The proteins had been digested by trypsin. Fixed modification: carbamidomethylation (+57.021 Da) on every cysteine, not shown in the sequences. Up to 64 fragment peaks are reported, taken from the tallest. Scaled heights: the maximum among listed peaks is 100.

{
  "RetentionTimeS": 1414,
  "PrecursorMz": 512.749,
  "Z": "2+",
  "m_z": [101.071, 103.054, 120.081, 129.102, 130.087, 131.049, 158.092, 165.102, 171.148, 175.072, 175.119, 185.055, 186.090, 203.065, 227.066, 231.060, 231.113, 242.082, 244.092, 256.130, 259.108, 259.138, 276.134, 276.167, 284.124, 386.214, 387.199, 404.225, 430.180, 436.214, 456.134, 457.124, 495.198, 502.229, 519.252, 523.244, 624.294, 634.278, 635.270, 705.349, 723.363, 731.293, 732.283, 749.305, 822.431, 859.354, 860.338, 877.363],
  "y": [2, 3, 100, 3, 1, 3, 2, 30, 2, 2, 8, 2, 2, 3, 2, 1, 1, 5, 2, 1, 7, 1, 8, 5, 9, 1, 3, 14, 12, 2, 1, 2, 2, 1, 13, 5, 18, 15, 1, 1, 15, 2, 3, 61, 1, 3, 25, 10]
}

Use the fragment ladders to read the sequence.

At charge 2+, a precursor m/z of 512.749 gives a neutral mass of 1023.483 Da.

Start at 19.018 (water plus a proton) and follow the y series from the C-terminus:
y1 175.119: +156.101 = R
y? 436.214: +261.095 = possibly C(+57.02) + T, or F + N, or M(+15.99) + N
y? 523.244: +87.030 = S
y? 624.294: +101.050 = T
y? 723.363: +99.069 = V
y? 822.431: +99.068 = V
What remains between the final y ion and the whole peptide (MH+)? 202.06 = possibly A + M, or D + S

These steps get as far as (202.06 Da)VVTS(261.095 Da)R, leaving the gaps open.

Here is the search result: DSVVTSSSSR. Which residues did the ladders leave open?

Gap 202.06 -> DS (202.059)
Gap 261.095 -> SSS (261.096)
Total: 1023.483 Da calculated, 1023.483 Da from the precursor.

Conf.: 99%
Peaks accounted for: y1-17 158.092; a2 175.072; y1 175.119; b2-18 185.055; b2 203.065; b3-18 284.124; y4 436.214; y5 523.244; y6 624.294; y7-18 705.349; y7 723.363; y8 822.431
Likely co-fragmented peptide: FQDDDQTR/2 at m/z 512.72, with b2 276.134; y2 276.167; y3 404.225; y4 519.252; y5 634.278; y6 749.305; y7 877.363